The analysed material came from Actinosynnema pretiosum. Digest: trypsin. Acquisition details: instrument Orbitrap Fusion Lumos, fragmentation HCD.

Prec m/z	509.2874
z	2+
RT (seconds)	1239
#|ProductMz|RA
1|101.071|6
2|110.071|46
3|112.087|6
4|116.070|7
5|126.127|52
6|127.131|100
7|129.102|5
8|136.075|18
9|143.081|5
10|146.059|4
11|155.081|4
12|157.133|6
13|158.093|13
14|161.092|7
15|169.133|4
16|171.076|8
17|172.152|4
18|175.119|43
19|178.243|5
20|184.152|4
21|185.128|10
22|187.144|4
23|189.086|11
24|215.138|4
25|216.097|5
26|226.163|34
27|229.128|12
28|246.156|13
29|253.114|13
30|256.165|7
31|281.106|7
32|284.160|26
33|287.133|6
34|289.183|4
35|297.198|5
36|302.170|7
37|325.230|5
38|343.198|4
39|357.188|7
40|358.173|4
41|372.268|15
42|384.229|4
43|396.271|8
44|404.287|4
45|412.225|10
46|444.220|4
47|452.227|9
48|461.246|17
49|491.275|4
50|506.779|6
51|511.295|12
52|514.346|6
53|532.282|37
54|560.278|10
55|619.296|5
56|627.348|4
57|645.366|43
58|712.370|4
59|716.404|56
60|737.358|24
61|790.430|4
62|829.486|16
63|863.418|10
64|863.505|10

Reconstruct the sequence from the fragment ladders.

Given a precursor m/z of 509.2874 and a charge of 2+, the neutral mass equals 1016.560 Da.

y series, C-terminal residue first, counted from water plus a proton (19.018):
y1 175.119: +156.101 = R
y2 246.156: +71.037 = A
y4 461.246: +215.090 = a gap that could be N + T, or Q + S
y5 532.282: +71.036 = A
y6 645.366: +113.084 = L/I
y7 716.404: +71.038 = A
y8 829.486: +113.082 = L/I
Intact peptide (MH+) less the final y ion: 188.08 = a gap that could be G + M, or S + T

Beginning at a proton (1.007), read the b ions from the N-terminus:
b2 189.086: +188.079 = a gap that could be G + M, or S + T
b3 302.170: +113.084 = L/I

Together the steps give {188.079}LALA{215.090}AR, with each open stretch written as its mass. Leu and Ile weigh the same, so both are written L.

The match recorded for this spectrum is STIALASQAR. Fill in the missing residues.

188.079: ST, 188.080 by calculation
215.090: SQ, 215.091 by calculation
Calculated mass 1016.561 Da; observed 1016.560 Da.

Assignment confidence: very strong, 99%
Interpreted peaks: 716.404 (y7), 175.119 (y1), 645.366 (y6), 532.282 (y5), 284.160 (b3-H2O), 461.246 (y4), 829.486 (y8), 158.093 (y1-NH3), 246.156 (y2), 229.128 (y2-NH3), 189.086 (b2), 171.076 (b2-H2O), 256.165 (internal-ALA), 161.092 (a2), 302.170 (b3), 357.188 (y3-NH3), 287.133 (internal-ASQ), 112.087 (imm R-NH3), 101.071 (imm Q), 358.173 (internal-ASQA), 343.198 (internal-ALAS), 444.220 (y4-NH3)